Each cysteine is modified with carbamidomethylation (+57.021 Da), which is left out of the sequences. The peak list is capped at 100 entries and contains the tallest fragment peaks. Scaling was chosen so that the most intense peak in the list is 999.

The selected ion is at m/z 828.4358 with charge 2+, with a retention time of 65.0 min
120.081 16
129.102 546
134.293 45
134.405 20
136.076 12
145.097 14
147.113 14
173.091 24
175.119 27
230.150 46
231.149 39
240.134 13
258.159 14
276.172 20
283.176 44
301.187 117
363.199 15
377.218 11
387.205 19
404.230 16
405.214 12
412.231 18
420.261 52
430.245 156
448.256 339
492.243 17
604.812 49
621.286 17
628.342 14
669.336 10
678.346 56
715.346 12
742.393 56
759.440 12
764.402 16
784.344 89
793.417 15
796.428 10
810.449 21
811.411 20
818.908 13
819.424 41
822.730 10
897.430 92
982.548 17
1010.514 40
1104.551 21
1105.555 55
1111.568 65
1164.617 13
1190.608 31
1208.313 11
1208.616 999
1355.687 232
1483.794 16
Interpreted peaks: [(175.119, "y1"), (363.199, "y3"), (492.243, "y4"), (621.286, "y5"), (784.344, "y6"), (897.430, "y7"), (1010.514, "y8"), (1111.568, "y9"), (1208.616, "y10"), (604.812, "y10^2"), (1355.687, "y11"), (678.346, "y11^2"), (742.393, "y12^2"), (173.091, "b2"), (301.187, "b3"), (448.256, "b4"), (759.440, "b7"), (1190.608, "y10-H2O"), (669.336, "y11-H2O^2"), (283.176, "b3-H2O"), (430.245, "b4-H2O"), (628.342, "b6-H2O"), (145.097, "a2"), (420.261, "a4"), (819.424, "precursor-H2O^2"), (230.150, "int. TK"), (276.172, "int. KF"), (377.218, "int. TKF"), (120.081, "imm. F"), (136.076, "imm. Y")]
Sequences that fit: {"ATKFPTLIYEETSR": "99%"}
Calculated monoisotopic mass: 1654.8566 Da; Mass error: +0.2 ppm; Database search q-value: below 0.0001; Measured neutral mass: 1654.857 Da; Order taken from the database: A1-T2, T12-S13

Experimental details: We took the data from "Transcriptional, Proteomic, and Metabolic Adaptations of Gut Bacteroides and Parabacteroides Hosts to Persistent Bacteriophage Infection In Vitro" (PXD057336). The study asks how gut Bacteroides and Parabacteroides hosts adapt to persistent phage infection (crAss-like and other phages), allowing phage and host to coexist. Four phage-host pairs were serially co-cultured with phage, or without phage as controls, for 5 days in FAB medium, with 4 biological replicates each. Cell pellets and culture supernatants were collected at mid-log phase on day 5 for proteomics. Peptides were generated by digestion with trypsin. Precursors were fragmented using HCD; instrument: Orbitrap Exploris 480.